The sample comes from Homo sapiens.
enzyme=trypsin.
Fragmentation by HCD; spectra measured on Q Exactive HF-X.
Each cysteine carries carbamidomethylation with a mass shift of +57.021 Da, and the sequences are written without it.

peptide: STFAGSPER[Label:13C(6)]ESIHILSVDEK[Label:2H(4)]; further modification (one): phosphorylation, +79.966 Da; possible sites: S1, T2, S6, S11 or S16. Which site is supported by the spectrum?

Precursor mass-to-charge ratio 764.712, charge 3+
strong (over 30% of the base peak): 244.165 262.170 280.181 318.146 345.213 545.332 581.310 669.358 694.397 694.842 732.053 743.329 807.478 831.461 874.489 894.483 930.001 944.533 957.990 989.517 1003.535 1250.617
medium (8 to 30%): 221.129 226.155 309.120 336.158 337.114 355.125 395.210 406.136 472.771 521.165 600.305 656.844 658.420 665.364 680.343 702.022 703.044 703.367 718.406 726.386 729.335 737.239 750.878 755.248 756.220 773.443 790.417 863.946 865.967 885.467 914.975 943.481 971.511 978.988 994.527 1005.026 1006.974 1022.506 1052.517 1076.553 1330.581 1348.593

The modification lies on S6, hence STFAGS[Phospho]PER[Label:13C(6)]ESIHILSVDEK[Label:2H(4)]. The ions b3 at 336.158, y17²⁺ at 978.988 and y18²⁺ at 1052.517 fit S6 and not T2. A modification at S6 accounts for b3 at 336.158, y17²⁺ at 978.988 and y18²⁺ at 1052.517, whereas one at S1 does not. A fit to y12²⁺ at 718.406 and y14²⁺ at 831.461 is obtained with S6 and not with S11.

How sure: confident, 99%
What each peak is: 262.170: y2-H2O, 280.181: y2, 318.146: b3-H2O, 336.158: b3, 395.210: y3, 472.771: y8²⁺, 581.310: y5, 694.397: y6, 702.022: y18³⁺, 718.406: y12²⁺, 732.053: precursor-H3PO4³⁺, 743.329: b13²⁺, 750.878: b14-H3PO4²⁺, 807.478: y7, 831.461: y14²⁺, 865.967: y15-H3PO4²⁺, 894.483: y16-H3PO4²⁺, 914.975: y15²⁺, 930.001: y17-H3PO4²⁺, 943.481: y16²⁺, 944.533: y8, 957.990: b18-H3PO4²⁺, 978.988: y17²⁺, 1003.535: y18-H3PO4²⁺, 1006.974: b18²⁺, 1022.506: b19-H3PO4²⁺, 1052.517: y18²⁺, 1250.617: b12-H3PO4, 1330.581: b12-H2O, 1348.593: b12